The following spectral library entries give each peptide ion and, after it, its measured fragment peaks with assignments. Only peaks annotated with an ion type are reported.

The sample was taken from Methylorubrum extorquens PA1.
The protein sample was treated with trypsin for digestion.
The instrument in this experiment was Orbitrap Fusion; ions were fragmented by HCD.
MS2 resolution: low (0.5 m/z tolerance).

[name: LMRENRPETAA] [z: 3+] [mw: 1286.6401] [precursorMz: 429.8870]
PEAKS
161.09,13 [y2]
217.13,7 [a2]
401.00,20 [b6^2]
449.44,11 [b7^2]
514.13,100 [b8^2]
530.47,7 [b4]
564.21,96 [b9^2]
591.19,19 [b10-H2O^2 or b10-NH3^2]
600.09,53 [b10^2]
Confidence in the match: 98%